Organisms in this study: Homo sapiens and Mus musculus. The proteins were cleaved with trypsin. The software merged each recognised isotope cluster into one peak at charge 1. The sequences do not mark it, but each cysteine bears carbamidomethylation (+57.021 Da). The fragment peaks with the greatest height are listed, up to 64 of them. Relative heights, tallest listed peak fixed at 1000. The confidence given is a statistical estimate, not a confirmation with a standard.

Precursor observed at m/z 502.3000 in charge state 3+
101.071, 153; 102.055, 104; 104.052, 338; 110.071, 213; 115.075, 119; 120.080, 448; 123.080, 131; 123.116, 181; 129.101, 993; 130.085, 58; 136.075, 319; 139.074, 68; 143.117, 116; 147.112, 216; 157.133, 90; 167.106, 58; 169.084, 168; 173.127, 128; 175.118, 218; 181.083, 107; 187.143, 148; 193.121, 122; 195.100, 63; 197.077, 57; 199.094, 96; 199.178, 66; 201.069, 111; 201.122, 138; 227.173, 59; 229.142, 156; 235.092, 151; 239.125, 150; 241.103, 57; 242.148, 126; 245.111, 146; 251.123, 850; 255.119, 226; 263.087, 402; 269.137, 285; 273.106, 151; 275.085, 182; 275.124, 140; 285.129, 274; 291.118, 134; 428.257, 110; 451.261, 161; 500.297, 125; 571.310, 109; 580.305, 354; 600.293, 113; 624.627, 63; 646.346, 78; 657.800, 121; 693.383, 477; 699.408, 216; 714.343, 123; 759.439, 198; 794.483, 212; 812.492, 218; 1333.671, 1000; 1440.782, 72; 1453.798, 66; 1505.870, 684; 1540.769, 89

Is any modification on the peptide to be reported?
None to report.

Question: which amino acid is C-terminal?
Arginine, symbol R.

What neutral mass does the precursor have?
That works out to 1503.878 Da: (m/z − 1.00728) × 3.

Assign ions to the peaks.
mz,ion
175.12,y1 +R
451.26,y3 +YL
580.31,y4 +E
693.38,y5 +L
571.31,b5
699.41,b6 +K
812.49,b7 +L
794.48,b7-H2O
102.06,Imm-E
136.08,Imm-Y

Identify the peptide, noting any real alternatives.
#1 LRATEKLLEYLR (99%)

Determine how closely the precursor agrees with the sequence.
Theoretical m/z = 502.2997, thus error = +0.6 ppm.

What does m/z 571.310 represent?
The peak at m/z 571.310 is assigned to b5, which represents the first 5 residues (LRATE), charge 1+.